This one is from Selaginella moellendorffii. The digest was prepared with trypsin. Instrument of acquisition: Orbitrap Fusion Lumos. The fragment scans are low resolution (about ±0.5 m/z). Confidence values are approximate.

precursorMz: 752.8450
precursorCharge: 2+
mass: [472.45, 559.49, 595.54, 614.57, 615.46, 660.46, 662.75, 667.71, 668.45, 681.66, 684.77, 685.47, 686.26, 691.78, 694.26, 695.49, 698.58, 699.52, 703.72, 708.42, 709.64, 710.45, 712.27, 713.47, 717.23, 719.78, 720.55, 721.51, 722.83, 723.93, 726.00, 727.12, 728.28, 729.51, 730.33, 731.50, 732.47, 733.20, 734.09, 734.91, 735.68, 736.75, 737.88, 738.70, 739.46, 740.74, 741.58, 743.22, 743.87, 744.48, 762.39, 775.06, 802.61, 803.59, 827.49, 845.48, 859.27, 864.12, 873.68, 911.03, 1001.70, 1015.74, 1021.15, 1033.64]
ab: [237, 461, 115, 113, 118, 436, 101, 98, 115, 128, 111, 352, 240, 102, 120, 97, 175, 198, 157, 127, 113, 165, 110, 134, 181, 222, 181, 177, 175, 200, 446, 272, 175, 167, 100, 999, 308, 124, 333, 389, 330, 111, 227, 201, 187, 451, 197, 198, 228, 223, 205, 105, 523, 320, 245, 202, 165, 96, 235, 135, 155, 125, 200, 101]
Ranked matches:
* EGDSDQAAATSPVEK (confidence 99%)
Error: +4.4 ppm; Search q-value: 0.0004; Measured neutral mass: 1503.675 Da
Marked peaks:
* 731.50 = y7
* 802.61 = y8
* 559.49 = y5
* 660.46 = y6
* 803.59 = y8 M+1
* 732.47 = y7 M+1
* 827.49 = b9-H2O
* 472.45 = y4
* 873.68 = y9
* 845.48 = b9
* 1001.70 = y10
* 1033.64 = b11